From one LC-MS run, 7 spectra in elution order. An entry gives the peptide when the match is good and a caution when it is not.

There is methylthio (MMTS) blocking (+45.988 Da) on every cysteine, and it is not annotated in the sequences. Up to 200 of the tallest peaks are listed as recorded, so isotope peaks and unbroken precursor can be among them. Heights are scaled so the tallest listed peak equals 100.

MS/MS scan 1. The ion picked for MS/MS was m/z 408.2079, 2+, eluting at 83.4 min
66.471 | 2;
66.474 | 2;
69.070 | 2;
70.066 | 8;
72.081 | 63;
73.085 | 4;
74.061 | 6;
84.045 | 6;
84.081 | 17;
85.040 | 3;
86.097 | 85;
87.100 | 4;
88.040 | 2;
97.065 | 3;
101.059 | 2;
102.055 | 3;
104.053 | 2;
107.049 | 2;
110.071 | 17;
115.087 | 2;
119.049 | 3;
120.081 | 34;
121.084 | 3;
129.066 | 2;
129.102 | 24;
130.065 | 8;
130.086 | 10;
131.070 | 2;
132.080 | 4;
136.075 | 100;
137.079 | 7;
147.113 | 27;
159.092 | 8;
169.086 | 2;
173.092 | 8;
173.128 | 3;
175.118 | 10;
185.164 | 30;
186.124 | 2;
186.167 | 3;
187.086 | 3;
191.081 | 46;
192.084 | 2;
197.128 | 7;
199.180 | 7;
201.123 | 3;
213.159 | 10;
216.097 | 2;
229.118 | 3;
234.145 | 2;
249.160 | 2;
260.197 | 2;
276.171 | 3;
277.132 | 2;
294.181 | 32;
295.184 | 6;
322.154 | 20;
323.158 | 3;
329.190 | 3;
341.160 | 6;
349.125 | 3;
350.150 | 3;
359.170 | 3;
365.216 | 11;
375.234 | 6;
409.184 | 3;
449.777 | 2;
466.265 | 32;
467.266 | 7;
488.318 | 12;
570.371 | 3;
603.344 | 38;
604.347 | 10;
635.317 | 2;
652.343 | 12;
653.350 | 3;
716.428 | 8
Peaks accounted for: -
First choice: no confident match
Measured neutral mass: 814.401 Da

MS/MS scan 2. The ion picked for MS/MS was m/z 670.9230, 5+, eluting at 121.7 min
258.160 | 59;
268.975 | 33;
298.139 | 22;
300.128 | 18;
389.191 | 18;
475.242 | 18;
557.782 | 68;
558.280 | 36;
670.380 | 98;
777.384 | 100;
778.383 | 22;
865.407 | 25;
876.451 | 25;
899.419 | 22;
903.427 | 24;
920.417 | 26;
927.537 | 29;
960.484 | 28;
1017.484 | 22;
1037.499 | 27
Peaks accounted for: -
First choice: none found
Measured neutral mass: 3349.579 Da

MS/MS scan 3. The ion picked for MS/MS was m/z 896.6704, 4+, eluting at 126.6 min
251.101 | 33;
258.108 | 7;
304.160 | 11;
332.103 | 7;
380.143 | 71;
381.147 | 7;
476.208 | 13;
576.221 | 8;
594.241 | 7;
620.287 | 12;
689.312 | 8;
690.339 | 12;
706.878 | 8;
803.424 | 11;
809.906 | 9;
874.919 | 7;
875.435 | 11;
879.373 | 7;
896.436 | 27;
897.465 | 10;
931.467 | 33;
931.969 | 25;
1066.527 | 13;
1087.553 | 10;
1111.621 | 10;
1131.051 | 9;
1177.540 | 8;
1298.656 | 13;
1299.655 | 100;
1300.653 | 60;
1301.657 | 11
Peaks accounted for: -
First choice: unidentified
Measured neutral mass: 3582.652 Da

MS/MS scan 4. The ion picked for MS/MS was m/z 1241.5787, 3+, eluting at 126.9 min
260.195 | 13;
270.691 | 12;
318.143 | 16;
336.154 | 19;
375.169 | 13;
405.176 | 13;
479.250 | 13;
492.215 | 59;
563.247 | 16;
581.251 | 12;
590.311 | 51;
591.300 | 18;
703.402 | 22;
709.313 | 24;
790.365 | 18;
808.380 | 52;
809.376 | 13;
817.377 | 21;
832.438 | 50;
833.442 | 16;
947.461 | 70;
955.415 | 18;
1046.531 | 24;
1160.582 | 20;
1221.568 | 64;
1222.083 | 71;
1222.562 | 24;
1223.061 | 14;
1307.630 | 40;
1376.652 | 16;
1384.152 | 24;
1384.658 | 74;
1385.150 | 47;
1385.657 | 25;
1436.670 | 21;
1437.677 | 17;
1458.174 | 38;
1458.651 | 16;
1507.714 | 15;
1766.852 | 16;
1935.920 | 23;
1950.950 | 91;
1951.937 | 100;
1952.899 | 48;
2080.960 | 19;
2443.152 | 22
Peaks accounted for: -
First choice: unknown
Measured neutral mass: 3721.714 Da

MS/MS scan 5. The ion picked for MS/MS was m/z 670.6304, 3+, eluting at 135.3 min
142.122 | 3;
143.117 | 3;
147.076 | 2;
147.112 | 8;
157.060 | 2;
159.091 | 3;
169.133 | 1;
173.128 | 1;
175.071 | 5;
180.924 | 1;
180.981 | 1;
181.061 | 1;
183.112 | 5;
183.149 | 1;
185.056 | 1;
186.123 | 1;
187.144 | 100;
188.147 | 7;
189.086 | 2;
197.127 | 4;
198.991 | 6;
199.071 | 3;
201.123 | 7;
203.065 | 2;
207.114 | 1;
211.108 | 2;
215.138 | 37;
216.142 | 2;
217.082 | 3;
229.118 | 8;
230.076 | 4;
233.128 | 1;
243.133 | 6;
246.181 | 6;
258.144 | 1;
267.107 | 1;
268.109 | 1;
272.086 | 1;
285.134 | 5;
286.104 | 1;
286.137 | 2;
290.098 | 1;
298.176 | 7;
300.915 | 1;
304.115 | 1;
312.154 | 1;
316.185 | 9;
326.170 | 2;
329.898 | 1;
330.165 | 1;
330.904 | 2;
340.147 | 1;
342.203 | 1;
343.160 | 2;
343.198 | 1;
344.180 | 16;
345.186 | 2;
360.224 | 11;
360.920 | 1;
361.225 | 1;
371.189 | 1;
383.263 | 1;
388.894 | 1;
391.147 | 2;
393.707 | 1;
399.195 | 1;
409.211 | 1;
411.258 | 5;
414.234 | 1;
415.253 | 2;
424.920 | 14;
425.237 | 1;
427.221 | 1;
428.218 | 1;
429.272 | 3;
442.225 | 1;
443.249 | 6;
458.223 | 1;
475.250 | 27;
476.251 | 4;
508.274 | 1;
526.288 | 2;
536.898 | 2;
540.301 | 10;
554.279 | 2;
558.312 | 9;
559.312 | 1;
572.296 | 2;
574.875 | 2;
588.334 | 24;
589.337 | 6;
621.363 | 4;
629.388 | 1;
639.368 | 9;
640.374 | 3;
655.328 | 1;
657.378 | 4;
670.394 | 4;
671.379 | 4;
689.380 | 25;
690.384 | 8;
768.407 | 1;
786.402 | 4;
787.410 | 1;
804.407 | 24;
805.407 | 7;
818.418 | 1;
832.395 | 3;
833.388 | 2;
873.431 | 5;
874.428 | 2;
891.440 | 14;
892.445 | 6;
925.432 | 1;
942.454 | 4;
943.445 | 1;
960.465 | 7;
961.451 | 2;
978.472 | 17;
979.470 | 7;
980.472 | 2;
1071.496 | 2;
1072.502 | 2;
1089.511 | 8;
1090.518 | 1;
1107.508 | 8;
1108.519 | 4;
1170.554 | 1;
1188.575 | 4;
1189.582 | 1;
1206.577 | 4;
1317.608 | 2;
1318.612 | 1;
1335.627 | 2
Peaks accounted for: -
First choice: no confident match
Measured neutral mass: 2008.869 Da

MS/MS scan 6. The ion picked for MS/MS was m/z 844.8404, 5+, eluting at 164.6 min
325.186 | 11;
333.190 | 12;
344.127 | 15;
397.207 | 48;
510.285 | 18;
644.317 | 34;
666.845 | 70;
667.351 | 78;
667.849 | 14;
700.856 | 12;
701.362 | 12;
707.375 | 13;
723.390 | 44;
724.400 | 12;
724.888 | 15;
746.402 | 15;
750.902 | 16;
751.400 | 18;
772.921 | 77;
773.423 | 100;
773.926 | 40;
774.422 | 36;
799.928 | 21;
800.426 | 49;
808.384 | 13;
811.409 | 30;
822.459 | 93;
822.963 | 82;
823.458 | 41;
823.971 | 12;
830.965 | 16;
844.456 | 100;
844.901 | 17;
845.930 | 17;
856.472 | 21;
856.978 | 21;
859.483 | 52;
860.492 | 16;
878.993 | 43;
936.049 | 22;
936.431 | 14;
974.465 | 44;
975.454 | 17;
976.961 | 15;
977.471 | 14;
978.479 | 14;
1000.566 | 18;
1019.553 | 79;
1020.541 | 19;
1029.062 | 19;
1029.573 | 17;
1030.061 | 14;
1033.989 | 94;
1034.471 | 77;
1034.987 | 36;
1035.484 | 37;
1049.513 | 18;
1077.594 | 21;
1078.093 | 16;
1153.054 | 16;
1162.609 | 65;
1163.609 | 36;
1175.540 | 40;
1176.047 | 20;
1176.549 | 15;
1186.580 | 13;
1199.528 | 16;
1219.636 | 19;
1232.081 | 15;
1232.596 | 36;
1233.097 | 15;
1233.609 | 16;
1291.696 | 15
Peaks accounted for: -
First choice: not identified
Measured neutral mass: 4219.166 Da

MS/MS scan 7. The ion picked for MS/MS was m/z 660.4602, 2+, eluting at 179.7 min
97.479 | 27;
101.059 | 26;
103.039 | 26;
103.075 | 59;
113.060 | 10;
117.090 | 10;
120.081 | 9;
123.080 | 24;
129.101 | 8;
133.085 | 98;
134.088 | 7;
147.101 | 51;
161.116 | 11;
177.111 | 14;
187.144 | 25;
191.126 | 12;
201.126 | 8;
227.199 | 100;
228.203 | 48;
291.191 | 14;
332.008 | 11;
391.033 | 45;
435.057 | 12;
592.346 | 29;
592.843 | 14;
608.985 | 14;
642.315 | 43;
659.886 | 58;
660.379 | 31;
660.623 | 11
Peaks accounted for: -
First choice: unknown
Measured neutral mass: 1318.906 Da

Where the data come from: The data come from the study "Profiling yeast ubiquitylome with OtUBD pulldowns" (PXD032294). The biological material was derived from Saccharomyces cerevisiae. Sample details: material: whole cell lysate, affinity pulldown eluate; medium: YPD; time: mid-exponential phase. The proteins underwent trypsin digestion. Instrument of acquisition: Q Exactive.